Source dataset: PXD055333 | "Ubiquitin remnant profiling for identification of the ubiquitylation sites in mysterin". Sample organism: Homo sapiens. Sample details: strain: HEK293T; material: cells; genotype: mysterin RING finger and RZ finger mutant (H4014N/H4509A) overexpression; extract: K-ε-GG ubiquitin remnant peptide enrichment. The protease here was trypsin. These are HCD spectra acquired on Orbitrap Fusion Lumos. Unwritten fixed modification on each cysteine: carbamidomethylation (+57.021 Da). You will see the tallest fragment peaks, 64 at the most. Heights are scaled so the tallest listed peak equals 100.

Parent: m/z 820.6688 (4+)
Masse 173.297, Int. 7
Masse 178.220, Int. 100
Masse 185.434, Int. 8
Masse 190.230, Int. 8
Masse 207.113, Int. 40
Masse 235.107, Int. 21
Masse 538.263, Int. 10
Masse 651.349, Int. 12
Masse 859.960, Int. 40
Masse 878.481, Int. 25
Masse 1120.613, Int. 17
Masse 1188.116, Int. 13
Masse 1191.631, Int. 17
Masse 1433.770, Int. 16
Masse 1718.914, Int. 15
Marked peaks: 538.263 y_4+ | 651.349 y_5+ +I | 878.481 y_7+ +QV | 1120.613 y_8+ +K[GG] | 1191.631 y_9+ +A | 1433.770 y_11+ +EL | 1718.914 y_14+ +PST | 859.960 y_14++ | 1188.116 y_20++ | 235.107 b_2+ +SF | 207.113 a_2+
Candidates:
1. SFASQQQKPEDTTIPSTELAK[GG]QVIEYAR | 90%
PTMs: a diglycine remnant of ubiquitin on K21
Formula: C142H227N39O50
Theoretical neutral mass: 3278.6419 Da
Share of listed intensity explained: 65%
Bonds covered: 9 of 27
Protein match: 26S proteasome non-ATPase regulatory subunit 8 (PSMD8, P48556)
Protein's organism: Homo sapiens
Measured neutral mass: 3278.646 Da
Residues the ladder does not order: S1-F2, A3-K8, P9-I14, P15-T17, E18-L19, Q22-V23, E25-R28